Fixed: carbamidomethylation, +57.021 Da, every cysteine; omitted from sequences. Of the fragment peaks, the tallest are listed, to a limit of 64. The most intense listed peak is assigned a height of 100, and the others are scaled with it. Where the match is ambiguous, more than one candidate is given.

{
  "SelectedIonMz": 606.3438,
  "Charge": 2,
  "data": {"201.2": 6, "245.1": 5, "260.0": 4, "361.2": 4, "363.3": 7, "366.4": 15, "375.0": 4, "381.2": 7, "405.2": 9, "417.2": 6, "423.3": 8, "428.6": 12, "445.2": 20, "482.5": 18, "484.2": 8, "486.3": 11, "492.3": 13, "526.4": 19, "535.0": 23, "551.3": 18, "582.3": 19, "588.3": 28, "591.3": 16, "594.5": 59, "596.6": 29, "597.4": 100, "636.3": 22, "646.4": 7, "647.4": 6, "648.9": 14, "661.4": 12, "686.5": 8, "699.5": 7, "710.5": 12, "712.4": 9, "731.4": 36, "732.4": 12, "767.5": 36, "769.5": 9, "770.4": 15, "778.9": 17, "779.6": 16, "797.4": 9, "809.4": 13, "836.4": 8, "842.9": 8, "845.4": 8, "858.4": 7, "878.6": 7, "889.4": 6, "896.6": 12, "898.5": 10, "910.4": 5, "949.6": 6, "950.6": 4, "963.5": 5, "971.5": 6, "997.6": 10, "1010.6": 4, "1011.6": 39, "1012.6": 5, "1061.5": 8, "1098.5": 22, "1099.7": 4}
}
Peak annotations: 1011.6: y9 | 767.5: y7 | 1098.5: y10 | 445.2: b4 | 526.4: y4 | 710.5: y6 | 896.6: y8 | 484.2: b5-18 | 686.5: b7 | 1061.5: b10 | 363.3: y3 | 878.6: y8-18 | 201.2: b2 | 417.2: a4 | 1012.6: y9 isotope
Rank 1: ISDEGIAYLVK[+4.0251]
Est. probability: 0.99
Modifications: a SILAC label on K11
Calculated mass: 1210.6747 Da
Cleavages seen: 8 of 10
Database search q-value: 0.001
Protein's organism: Homo sapiens
Neutral mass: 1210.673 Da
Order taken from the database: I6-A7, L9-V10

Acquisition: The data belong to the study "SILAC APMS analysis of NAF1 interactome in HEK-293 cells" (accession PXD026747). Taxonomy: Homo sapiens. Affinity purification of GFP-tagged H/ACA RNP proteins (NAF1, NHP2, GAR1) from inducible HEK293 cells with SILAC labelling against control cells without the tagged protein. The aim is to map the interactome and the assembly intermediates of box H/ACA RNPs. Recorded for this sample: strain: Flp-In T-REx 293; material: cells; time: 3 h induction. Digested with trypsin. The peptides were measured on LTQ Orbitrap Elite. Fragment tolerance: 0.5 m/z.